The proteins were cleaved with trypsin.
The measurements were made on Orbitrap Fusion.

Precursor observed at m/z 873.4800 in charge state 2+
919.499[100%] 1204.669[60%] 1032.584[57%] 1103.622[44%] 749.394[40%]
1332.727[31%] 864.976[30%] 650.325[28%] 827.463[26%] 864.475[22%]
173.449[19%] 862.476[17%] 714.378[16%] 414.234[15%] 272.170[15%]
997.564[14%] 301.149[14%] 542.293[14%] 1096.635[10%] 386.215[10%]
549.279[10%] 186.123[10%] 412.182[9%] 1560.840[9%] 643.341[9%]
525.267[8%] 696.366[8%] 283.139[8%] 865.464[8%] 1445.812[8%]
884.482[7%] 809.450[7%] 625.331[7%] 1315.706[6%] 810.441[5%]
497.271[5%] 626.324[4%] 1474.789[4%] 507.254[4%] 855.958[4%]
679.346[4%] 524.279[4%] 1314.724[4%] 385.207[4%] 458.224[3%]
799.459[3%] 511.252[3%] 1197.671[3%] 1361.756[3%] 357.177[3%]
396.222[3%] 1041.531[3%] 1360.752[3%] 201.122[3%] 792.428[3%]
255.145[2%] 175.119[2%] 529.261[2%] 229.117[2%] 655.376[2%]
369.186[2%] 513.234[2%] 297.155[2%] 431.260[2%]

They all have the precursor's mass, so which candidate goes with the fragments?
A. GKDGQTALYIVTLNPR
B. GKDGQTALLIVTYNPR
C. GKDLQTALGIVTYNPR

C, sequence GKDLQTALGIVTYNPR. A count of matched b and y ions gives 10 for A, 17 for B and 26 for C.

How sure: very high, 99%
Annotated peaks:
m/z 175.12: y1
m/z 272.17: y2
m/z 386.22: y3
m/z 549.28: y4
m/z 650.33: y5
m/z 749.39: y6
m/z 862.48: y7
m/z 919.50: y8
m/z 1032.58: y9
m/z 1103.62: y10
m/z 1204.67: y11
m/z 1332.73: y12
m/z 1445.81: y13
m/z 1560.84: y14
m/z 186.12: b2
m/z 301.15: b3
m/z 414.23: b4
m/z 542.29: b5
m/z 643.34: b6
m/z 714.38: b7
m/z 827.46: b8
m/z 884.48: b9
m/z 997.56: b10
m/z 1096.64: b11
m/z 1360.75: b13
m/z 1474.79: b14
m/z 255.15: y2-NH3
m/z 369.19: y3-NH3
m/z 1314.72: y12-H2O
m/z 1315.71: y12-NH3
m/z 283.14: b3-H2O
m/z 396.22: b4-H2O
m/z 524.28: b5-H2O
m/z 525.27: b5-NH3
m/z 625.33: b6-H2O
m/z 696.37: b7-H2O
m/z 809.45: b8-H2O
m/z 810.44: b8-NH3
m/z 864.48: prec-H2O++
m/z 201.12: internal VT
m/z 229.12: internal DL
m/z 357.18: internal DLQ
m/z 458.22: internal DLQT
m/z 864.98: prec-H2O++ M+1
m/z 1361.76: b13 M+1